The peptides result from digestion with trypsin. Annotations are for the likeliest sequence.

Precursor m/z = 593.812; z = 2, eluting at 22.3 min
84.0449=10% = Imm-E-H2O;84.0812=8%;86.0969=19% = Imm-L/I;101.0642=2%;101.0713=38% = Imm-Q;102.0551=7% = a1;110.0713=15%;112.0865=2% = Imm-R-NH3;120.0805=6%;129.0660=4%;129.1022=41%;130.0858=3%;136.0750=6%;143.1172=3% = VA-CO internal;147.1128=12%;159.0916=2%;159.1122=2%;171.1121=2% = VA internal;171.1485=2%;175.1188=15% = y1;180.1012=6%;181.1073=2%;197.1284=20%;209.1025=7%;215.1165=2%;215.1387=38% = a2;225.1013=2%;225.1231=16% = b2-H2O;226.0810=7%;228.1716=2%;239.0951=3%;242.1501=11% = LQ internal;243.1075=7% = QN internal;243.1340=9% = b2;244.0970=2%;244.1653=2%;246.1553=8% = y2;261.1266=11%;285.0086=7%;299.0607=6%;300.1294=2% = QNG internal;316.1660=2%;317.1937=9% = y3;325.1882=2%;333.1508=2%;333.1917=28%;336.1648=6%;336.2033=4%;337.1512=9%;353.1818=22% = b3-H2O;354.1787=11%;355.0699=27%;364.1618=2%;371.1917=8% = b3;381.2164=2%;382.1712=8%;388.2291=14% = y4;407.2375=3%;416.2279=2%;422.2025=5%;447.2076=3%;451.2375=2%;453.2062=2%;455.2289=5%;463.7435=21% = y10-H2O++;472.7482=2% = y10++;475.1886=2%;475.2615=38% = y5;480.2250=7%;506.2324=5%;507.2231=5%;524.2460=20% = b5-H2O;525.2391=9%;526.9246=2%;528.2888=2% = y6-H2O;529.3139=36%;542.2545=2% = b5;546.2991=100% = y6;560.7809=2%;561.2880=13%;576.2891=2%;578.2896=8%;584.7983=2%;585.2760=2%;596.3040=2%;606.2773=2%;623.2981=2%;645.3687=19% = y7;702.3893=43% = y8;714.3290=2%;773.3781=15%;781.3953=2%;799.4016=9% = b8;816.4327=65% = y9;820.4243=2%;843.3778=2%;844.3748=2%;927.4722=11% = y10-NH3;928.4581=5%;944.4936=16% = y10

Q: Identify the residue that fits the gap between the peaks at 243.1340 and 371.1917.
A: The gap equals 128.0577 and corresponds to glutamine (Q), which has a residue mass of 128.0586.

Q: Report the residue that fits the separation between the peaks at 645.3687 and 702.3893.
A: Taking the difference yields 57.0206, in agreement with glycine (G), residue mass 57.0215.

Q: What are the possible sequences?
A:
1) ELQNGVASAAAR - firm, 99%

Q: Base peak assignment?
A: The m/z 546.2991 peak is y6, meaning the last 6 residues (ASAAAR), charge 1+.

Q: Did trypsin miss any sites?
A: Missed sites: 0.

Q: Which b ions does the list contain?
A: b2, b3, b5 and b8.